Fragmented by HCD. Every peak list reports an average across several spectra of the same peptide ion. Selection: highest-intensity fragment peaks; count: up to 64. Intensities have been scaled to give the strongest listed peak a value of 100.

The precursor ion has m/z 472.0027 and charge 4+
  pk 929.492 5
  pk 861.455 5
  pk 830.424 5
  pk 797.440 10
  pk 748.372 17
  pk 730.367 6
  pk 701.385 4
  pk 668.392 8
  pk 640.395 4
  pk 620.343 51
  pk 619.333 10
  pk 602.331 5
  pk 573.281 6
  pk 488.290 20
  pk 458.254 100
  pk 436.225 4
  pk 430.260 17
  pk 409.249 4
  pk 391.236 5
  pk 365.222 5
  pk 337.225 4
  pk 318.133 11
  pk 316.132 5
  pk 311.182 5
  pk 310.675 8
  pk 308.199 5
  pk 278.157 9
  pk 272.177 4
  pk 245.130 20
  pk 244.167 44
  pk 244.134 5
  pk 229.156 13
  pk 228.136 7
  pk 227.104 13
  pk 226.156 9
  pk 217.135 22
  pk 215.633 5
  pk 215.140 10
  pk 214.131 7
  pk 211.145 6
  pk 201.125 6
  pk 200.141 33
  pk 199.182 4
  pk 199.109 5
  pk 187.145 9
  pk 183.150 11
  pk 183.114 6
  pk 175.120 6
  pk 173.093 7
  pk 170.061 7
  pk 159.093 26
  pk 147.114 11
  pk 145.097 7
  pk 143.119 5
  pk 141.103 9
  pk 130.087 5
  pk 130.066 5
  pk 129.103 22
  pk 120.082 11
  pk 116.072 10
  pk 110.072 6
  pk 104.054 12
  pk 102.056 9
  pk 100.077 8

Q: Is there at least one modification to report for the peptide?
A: No, nothing to report.

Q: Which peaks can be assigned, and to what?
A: 147.114: y(1) | 278.157: y(2) | 436.225: y(4) | 573.281: y(5) | 701.385: y(6) | 830.424: y(7) | 929.492: y(8) | 173.093: b(2) | 129.103: y(1)-H2O | 130.087: y(1)-NH3 | 145.097: a(2) | 102.056: E immonium | 104.054: M immonium | 110.072: H immonium | 159.093: W immonium

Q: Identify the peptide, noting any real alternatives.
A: ATIWELLEVEKHTGMK - very strong

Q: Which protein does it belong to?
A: Methionine synthase (metH, P13009), residues 1149 to 1164.